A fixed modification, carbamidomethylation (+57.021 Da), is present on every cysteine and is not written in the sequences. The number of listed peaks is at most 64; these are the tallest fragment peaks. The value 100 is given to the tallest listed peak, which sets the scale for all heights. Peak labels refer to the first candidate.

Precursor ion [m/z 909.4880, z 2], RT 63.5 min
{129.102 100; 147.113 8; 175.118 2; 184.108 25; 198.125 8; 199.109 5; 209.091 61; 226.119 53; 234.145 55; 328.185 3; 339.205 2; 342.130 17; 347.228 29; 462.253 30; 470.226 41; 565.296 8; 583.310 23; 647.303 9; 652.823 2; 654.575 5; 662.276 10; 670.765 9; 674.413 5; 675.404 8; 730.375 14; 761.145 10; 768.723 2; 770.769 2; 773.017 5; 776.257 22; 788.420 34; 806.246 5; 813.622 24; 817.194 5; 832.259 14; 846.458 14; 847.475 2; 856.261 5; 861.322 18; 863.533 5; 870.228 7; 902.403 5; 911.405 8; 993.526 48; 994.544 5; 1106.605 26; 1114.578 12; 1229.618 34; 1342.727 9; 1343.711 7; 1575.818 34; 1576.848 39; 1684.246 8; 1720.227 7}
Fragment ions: y1-H2O = 129.102; y2 = 234.145; b2-NH3 = 226.119; y9 = 993.526; int(KPED) = 470.226; y14 = 1575.818; y14++ = 788.420; y4 = 462.253; y3 = 347.228; y10 = 1106.605; int(PEDKL) = 583.310; int(PED) = 342.130; y8 = 846.458; int(PEDKLF) = 730.375; y1 = 147.113; y6 = 674.413; int(DLV) = 328.185
Peptide call: NKPEDKLFGDLVDISK
Estimated confidence: 0.99
Bond coverage: 9 of 15
Neutral mass: 1816.961 Da
Order not shown by the fragments: N1-K2, P3-K6, G9-D10, L11-V12

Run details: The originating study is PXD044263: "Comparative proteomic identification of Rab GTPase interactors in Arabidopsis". The biological material was derived from Arabidopsis thaliana. Digestion of the proteins employed trypsin. Acquisition instrument: Q Exactive.